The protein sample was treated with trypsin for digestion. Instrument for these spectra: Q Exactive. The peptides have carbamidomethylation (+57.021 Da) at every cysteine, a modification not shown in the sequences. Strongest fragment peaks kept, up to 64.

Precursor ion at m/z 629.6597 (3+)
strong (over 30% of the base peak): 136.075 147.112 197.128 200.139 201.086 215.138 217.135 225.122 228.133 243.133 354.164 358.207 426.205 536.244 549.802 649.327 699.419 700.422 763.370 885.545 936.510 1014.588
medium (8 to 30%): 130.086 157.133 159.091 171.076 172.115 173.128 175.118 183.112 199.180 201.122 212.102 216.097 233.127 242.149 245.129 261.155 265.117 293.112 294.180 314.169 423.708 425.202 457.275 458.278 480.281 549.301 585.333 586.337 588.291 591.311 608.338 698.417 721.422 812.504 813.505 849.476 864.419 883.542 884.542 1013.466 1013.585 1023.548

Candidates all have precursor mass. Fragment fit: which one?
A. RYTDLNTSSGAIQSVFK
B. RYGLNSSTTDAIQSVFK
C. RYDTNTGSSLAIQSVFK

A

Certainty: 99%
Labelled peaks: 130.086 -> y1-NH3 | 136.075 -> immonium Y | 147.112 -> y1 | 197.128 -> y3²⁺ | 216.097 -> int SGA | 242.149 -> int GAI | 294.180 -> y2 | 423.708 -> b7-H2O²⁺ | 480.281 -> y4 | 536.244 -> b4 | 591.311 -> y5-NH3 | 608.338 -> y5 | 649.327 -> b5 | 721.422 -> y6 | 763.370 -> b6 | 849.476 -> y8 | 864.419 -> b7 | 936.510 -> y9 | 1023.548 -> y10